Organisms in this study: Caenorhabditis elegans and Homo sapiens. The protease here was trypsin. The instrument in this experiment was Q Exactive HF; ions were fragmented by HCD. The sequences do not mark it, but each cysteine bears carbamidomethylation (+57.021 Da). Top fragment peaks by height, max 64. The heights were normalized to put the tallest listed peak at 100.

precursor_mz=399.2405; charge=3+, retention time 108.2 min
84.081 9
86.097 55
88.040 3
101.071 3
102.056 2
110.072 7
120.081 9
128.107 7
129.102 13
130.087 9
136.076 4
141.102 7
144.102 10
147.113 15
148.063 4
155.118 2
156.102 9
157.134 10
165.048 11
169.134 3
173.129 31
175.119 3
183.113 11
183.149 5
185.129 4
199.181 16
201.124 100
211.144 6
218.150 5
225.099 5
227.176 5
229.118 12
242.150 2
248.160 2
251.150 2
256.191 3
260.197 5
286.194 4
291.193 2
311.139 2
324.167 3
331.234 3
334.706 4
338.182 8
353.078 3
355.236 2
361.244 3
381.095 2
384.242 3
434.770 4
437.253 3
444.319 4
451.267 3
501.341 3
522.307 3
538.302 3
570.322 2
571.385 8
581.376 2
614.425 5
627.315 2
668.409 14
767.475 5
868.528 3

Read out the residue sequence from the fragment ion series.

Precursor at m/z 399.2405 and 3+, hence neutral mass 1194.700 Da.

y series, reading in from the C-terminus, initial value water plus a proton (19.018):
y1 147.113: +128.095 = K
y2 218.150: +71.037 = A
y3 331.234: +113.084 = L/I
y4 444.319: +113.085 = L/I
y5 581.376: +137.057 = H
y6 668.409: +87.033 = S
y7 767.475: +99.066 = V
y8 868.528: +101.053 = T
The whole peptide (MH+) lies 327.18 above the last y ion, matching a stretch of undetermined residues

That gives [327.18 Da]TVSHLLAK; these steps do not settle the rest. Mass does not tell L from I, so L stands for either.

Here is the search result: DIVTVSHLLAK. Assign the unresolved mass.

The gap of 327.18 is DIV, calculated 327.179.
Peptide mass: 1194.697 Da (calculated).

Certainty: confident
Fragment assignments:
- 147.11: y1 +K
- 218.15: y2 +A
- 331.23: y3 +L
- 444.32: y4 +L
- 581.38: y5 +H
- 291.19: y5++
- 668.41: y6 +S
- 334.71: y6++
- 767.48: y7 +V
- 384.24: y7++
- 868.53: y8 +T
- 434.77: y8++
- 229.12: b2 +DI
- 129.10: y1-H2O
- 130.09: y1-NH3
- 88.04: a1
- 201.12: a2
- 157.13: int LA-CO
- 185.13: int LA
- 199.18: int LL-CO
- 225.10: int SH
- 227.18: int LL
- 251.15: int HL
- 324.17: int VSH
- 338.18: int SHL
- 437.25: int VSHL
- 451.27: int SHLL
- 84.08: imm K-NH3
- 86.10: imm L/I
- 110.07: imm H